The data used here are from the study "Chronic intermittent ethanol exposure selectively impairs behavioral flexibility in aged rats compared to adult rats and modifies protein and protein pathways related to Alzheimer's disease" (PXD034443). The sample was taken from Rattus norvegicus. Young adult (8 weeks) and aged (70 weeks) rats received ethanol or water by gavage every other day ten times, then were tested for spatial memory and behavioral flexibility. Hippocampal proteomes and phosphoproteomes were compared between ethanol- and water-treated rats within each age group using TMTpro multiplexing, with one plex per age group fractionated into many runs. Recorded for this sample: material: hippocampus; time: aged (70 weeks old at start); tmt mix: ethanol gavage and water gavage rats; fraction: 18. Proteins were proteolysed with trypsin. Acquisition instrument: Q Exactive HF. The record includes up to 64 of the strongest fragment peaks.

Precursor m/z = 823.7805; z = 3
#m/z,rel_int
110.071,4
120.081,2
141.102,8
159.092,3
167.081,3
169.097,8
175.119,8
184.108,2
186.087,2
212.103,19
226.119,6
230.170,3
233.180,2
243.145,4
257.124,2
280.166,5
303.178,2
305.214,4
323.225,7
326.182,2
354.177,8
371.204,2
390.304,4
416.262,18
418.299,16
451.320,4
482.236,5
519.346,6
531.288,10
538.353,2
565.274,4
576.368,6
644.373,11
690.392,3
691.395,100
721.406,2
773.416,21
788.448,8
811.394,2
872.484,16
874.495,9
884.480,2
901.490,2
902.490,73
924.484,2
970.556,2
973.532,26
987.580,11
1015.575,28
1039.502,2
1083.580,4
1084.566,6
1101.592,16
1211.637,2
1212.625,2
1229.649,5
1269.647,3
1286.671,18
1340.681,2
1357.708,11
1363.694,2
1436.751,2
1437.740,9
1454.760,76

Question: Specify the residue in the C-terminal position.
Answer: It is arginine (R).

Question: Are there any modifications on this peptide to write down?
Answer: Yes, list a TMTpro tag on the N-terminus.

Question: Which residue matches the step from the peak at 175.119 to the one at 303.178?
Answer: Between the peaks lies a gap of 128.059, matching glutamine (Q), for which the residue mass is 128.059.

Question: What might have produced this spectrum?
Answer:
#1 (+304.21)-ITGDPNIPAGQQTVEIDLQR | confident

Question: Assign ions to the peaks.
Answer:
141.102: internal-PA-CO
169.097: internal-PA
175.119: y1
184.108: internal-PN-CO
186.087: internal-GQ
212.103: internal-PN
226.119: internal-PAG
257.124: internal-QQ
303.178: y2
305.214: tag ion
354.177: internal-PAGQ
390.304: a1
416.262: y3
418.299: b1
482.236: internal-PAGQQ
519.346: b2
531.288: y4
576.368: b3
644.373: y5
691.395: b4
773.416: y6
788.448: b5
872.484: y7
874.495: a6
884.480: b6-H2O
902.490: b6
973.532: y8
987.580: a7
1015.575: b7
1083.580: y9-H2O
1084.566: y9-NH3
1101.592: y9
1211.637: y10-H2O
1212.625: y10-NH3
1229.649: y10
1269.647: y11-NH3
1286.671: y11
1340.681: y12-NH3
1357.708: y12
1436.751: y13-H2O
1437.740: y13-NH3
1454.760: y13